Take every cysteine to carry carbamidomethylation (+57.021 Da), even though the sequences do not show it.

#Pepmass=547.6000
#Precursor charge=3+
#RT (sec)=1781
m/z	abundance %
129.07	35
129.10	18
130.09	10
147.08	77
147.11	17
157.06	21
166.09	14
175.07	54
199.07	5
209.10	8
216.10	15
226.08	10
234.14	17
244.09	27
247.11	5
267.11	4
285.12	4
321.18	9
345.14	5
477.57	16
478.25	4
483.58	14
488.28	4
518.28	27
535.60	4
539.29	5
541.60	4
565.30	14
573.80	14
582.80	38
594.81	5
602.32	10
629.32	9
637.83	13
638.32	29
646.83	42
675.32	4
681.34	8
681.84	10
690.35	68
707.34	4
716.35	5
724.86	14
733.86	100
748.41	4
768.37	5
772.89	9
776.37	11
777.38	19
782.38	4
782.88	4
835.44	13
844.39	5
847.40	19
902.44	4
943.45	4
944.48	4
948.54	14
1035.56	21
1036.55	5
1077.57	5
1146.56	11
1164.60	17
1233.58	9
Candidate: SSSSQESLNRPFSSK
Assignment confidence: almost certain, 99%
Mods: none
Formula: C67H109N21O27
Theoretical neutral mass: 1639.7802 Da
Mass error: -1.2 ppm
Explained intensity: 74%
Bond coverage: 12 of 14
Stretches of unproven order: N9-R10, P11-F12
Peaks accounted for:
y13²⁺: 733.86
a2: 147.08
y12²⁺: 690.35
b2: 175.07
y11²⁺: 646.83
y10²⁺: 582.80
y11-NH3²⁺: 638.32
b3-H2O: 244.09
y9²⁺: 518.28
y9: 1035.56
b2-H2O: 157.06
y14²⁺: 777.38
y1-H2O: 129.10
y2: 234.14
y1: 147.11
y10: 1164.60
SQ internal: 216.10
y8: 948.54
y5: 565.30
y10-H2O²⁺: 573.80
y13-H2O²⁺: 724.86
y11-H2O²⁺: 637.83
y7: 835.44
y12-NH3²⁺: 681.84
y1-NH3: 130.09
y3: 321.18
y12-H2O²⁺: 681.34
y14-H2O²⁺: 768.37
SQE internal: 345.14
parent-H2O³⁺: 541.60

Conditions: Taxonomy: Homo sapiens. The method of fragmentation was HCD.